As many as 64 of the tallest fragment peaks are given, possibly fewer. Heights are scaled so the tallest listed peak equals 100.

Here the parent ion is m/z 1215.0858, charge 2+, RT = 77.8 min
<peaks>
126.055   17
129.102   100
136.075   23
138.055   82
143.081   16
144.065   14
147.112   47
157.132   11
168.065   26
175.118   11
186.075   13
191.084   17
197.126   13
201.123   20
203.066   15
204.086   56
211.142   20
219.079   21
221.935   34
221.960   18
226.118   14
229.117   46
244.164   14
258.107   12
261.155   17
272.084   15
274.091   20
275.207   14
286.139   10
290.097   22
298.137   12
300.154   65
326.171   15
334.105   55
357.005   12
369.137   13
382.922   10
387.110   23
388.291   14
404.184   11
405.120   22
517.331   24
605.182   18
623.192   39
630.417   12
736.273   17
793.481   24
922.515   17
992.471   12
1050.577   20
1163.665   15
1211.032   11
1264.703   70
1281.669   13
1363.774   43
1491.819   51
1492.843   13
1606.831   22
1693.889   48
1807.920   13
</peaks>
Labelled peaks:
129.102: y(1)-H2O
136.075: imm(Y)
147.112: y(1)
191.084: a(2)
219.079: b(2)
272.084: internal DSS-H2O
275.207: y(2)
290.097: internal DSS
334.105: b(3)
388.291: y(3)
405.120: internal DSSD
517.331: y(4)
605.182: b(6)-H2O
623.192: b(6)
630.417: y(5)
736.273: b(7)
793.481: y(6)
922.515: y(7)
1050.577: y(8)
1163.665: y(9)
1264.703: y(10)
1363.774: y(11)
1491.819: y(13)
1606.831: y(14)
1693.889: y(15)
Likeliest peptide: SMDSSDLSDGAVTLQEYLELKK
Chance of being right: 99%
Other possibilities: -
Modifications: none
Formula: C103H169N25O40S
Monoisotopic mass: 2428.1679 Da
Share of listed intensity explained: 52%
Bond coverage: 17 of 21
Protein's organism: Mus musculus
Precursor neutral mass: 2428.157 Da
Stretches of unproven order: S1-M2, S4-D6, G10-A11

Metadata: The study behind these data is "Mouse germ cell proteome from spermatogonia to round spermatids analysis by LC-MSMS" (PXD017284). Taxonomy: Mus musculus. Sample details: material: male germ cells; fraction: fraction 2. Protease for the digest: trypsin. Acquisition details: instrument Q Exactive HF, fragmentation HCD.